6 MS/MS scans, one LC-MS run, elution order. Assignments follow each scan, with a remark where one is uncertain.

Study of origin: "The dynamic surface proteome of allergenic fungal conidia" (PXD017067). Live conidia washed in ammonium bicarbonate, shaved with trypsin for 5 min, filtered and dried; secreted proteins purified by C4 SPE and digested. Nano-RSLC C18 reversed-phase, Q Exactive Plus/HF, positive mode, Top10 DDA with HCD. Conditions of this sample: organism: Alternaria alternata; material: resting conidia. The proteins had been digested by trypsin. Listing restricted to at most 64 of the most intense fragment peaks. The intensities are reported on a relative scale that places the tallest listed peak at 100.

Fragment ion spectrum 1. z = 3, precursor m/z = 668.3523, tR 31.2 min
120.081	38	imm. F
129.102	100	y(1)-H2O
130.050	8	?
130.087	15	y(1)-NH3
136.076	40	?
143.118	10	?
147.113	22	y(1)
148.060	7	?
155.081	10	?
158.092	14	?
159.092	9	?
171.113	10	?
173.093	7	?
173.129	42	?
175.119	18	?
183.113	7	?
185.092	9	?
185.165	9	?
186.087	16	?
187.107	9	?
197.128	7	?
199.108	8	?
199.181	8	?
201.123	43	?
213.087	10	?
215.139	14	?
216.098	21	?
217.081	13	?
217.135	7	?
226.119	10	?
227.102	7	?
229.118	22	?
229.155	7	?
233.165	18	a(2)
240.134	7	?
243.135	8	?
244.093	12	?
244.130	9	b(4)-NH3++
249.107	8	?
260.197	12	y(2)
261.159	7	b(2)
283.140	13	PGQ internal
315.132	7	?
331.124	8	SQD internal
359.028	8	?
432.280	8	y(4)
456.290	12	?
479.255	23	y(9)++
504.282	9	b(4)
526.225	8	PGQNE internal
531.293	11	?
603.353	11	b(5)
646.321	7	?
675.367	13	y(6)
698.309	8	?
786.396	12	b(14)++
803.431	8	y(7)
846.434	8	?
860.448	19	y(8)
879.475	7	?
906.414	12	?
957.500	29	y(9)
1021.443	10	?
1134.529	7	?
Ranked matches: {"IFKDVLSQDPGQNETAIK": "99%"}
Molecular formula: C88H143N23O30
Explained intensity: 42%
Neutral mass: 2002.035 Da
Specificity: one end was not made by the enzyme
Stretches of unproven order: I1-F2, K3-D4, L6-D9, N13-E14, T15-A16

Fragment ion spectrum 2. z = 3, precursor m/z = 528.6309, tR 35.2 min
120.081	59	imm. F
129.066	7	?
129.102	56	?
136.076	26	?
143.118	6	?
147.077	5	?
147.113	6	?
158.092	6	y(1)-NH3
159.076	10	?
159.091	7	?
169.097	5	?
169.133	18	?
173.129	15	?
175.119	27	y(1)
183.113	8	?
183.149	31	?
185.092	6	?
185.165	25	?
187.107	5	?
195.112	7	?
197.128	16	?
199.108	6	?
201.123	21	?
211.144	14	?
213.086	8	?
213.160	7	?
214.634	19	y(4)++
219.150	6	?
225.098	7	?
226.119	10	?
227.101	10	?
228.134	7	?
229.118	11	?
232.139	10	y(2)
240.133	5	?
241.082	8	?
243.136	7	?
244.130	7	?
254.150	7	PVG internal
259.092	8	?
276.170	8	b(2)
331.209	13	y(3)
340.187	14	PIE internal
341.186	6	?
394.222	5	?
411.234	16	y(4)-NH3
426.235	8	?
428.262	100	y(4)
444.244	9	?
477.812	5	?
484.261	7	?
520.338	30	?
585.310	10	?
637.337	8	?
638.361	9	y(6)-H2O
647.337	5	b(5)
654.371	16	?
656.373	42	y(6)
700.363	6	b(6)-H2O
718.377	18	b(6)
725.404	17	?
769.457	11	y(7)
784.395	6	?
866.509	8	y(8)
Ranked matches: {"FKEEIAPIEVPVGR": "99%"}
Molecular formula: C73H118N18O21
Explained intensity: 42%
Neutral mass: 1582.871 Da
Specificity: one end was not made by the enzyme
Stretches of unproven order: F1-K2, E3-I5, E9-V10

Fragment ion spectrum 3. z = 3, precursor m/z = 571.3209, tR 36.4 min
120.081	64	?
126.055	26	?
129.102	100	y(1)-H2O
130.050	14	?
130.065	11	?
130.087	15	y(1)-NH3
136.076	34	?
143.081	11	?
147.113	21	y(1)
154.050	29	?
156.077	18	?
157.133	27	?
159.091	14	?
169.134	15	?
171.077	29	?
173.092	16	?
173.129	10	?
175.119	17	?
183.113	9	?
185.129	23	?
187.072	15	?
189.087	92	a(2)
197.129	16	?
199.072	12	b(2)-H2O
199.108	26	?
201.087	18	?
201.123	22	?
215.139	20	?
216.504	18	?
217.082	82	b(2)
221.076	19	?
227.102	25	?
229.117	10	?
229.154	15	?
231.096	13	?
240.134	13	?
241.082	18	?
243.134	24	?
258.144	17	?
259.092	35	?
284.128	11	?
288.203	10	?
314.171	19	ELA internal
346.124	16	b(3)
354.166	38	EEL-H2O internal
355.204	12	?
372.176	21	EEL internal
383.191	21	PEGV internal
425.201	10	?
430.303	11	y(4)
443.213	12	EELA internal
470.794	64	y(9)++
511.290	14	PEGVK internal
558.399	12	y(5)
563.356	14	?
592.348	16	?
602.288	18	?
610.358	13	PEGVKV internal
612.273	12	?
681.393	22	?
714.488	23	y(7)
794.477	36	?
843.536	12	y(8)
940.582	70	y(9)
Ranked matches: {"SEEELAIPEGVKVAIK": "99%"}
Molecular formula: C76H130N18O26
Explained intensity: 44%
Neutral mass: 1710.941 Da
Specificity: one end was not made by the enzyme
Stretches of unproven order: S1-E2, E4-I7, G10-V11, V13-I15

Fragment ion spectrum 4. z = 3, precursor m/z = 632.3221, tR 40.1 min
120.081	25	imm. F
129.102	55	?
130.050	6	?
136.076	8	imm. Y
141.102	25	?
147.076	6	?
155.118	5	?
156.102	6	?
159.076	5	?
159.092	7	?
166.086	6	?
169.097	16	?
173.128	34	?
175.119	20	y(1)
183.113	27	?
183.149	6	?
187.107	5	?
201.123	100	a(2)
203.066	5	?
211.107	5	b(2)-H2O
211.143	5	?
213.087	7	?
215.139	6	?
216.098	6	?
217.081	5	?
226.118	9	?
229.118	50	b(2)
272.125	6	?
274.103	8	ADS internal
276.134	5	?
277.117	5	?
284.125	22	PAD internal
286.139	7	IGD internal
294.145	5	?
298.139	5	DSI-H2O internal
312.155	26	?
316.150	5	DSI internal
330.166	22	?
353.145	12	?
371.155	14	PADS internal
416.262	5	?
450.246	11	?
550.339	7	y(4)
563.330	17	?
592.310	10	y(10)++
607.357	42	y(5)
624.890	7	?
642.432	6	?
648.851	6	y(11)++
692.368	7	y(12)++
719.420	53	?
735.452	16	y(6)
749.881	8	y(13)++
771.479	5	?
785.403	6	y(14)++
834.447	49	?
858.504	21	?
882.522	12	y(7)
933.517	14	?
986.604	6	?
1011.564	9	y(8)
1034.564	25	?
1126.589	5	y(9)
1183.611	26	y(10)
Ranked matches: {"EVPADSIGDEFKGYIVR": "99%"}
Molecular formula: C85H131N21O28
Explained intensity: 44%
Neutral mass: 1893.944 Da
Specificity: one end was not made by the enzyme
Stretches of unproven order: E1-V2, Y14-V16

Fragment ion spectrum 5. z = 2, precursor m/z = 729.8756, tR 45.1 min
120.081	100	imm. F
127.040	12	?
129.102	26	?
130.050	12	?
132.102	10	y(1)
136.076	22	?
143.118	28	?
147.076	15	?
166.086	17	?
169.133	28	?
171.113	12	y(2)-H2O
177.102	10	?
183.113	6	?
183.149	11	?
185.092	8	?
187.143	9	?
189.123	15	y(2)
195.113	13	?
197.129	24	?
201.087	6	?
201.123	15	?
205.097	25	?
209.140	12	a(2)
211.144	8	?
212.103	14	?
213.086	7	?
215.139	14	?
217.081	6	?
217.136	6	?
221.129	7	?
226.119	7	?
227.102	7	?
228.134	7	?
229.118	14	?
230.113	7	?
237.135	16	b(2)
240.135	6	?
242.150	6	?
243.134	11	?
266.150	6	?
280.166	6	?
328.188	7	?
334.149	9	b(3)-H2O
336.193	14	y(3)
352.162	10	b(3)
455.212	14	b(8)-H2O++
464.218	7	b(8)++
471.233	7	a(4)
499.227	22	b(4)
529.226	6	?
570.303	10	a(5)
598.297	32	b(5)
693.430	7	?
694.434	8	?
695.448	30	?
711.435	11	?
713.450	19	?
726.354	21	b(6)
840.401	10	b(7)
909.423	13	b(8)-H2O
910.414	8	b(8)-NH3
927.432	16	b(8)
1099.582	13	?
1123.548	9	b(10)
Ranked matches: {"HVDFVQNSPVFGL": "99%"}
Molecular formula: C68H99N17O19
Explained intensity: 41%
Neutral mass: 1457.737 Da
Specificity: one end was not made by the enzyme
Stretches of unproven order: H1-V2, P9-V10

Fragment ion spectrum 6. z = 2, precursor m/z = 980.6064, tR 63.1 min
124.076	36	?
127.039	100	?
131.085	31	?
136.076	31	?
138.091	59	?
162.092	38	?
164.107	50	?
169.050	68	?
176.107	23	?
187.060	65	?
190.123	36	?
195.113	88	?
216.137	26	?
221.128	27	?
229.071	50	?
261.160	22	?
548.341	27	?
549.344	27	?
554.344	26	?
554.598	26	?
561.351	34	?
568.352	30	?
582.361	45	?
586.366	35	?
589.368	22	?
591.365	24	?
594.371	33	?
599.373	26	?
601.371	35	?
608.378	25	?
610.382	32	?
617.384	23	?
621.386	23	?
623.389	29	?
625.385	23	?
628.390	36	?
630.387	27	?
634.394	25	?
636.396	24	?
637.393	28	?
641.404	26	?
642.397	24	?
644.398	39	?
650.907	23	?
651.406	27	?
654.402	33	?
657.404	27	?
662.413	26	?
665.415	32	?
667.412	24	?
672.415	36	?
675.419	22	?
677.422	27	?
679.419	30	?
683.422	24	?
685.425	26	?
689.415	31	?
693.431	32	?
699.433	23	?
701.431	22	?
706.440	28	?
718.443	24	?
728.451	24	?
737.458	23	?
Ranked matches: unassigned
Neutral mass: 1959.198 Da